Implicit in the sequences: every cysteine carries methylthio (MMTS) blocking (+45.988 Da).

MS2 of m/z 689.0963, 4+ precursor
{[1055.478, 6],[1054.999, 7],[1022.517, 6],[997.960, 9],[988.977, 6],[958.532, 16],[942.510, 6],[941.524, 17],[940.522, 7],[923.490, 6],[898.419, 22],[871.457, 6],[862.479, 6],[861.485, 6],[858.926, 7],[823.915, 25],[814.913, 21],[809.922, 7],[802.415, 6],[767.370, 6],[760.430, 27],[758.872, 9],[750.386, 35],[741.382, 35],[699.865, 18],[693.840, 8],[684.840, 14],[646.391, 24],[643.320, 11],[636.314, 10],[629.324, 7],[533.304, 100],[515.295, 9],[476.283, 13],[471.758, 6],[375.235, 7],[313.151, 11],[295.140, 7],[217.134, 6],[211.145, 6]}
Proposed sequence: LPFSHDDRLGFLTFCPTNLGTTVR
How sure: 0.99
PTMs: only the fixed ones
Error: +3.5 ppm
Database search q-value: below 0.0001
Source protein: arginine kinase (LOC103508767, A0A3Q0J1H2)
Residues: 287-310
Protein's organism: Diaphorina citri
Neutral mass: 2752.356 Da
Stretches of unproven order: L1-P2, F3-F11, T22-R24
Fragment matches: 533.304 y5, 741.382 b13-H2O²⁺, 750.386 b13²⁺, 760.430 y7, 823.915 b14²⁺, 646.391 y6, 898.419 b15²⁺, 814.913 b14-H2O²⁺, 699.865 b12²⁺, 958.532 y9, 684.840 p-NH3⁴⁺, 476.283 y4, 643.320 b11²⁺, 313.151 internal PTN, 515.295 y5-H2O, 295.140 internal PTN-H2O, 375.235 y3, 940.522 y9-H2O, 861.485 y8, 211.145 b2

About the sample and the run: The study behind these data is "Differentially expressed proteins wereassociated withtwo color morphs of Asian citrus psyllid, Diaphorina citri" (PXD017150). Species sampled: Diaphorina citri. Whole psyllids cryoground, TCA/acetone precipitation, urea/TEAB resuspension, DTT reduction, MMTS alkylation, trypsin digestion, MCX SPE cleanup; LC-MS/MS on a Q Exactive. Peptides were produced with trypsin as the protease. Spectra from Q Exactive.